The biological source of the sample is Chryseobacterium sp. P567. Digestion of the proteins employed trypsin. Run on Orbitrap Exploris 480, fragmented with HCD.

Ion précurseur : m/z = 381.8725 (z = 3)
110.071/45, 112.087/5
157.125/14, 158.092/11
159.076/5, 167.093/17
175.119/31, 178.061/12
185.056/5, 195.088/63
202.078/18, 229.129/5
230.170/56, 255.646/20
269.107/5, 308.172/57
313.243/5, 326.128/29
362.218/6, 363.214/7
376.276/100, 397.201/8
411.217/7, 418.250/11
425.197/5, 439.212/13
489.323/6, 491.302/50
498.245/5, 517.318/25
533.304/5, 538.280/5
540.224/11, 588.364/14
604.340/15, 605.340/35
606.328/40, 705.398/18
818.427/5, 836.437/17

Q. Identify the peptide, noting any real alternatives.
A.
- LGHMVDDK(tmt): 99%

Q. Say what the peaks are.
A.
110.07 → imm. H
167.09 → internal-GH-CO
195.09 → internal-GH
230.17 → intact tag
269.11 → internal-HM
308.17 → b3
326.13 → internal-GHM
376.28 → y1
411.22 → a4
425.20 → internal-GHMV
439.21 → b4
491.30 → y2
538.28 → b5
606.33 → y3
705.40 → y4
818.43 → y5-H2O
836.44 → y5

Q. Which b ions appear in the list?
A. b3, b4 and b5.

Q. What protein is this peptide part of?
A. DNA-directed RNA polymerase subunit beta (rpoB, A0A1Z3W4T4, Chryseobacterium indologenes), residues 1167 to 1174; number of other genes with the same peptide: 1.

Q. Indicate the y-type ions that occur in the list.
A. y1, y2, y3, y4 and y5.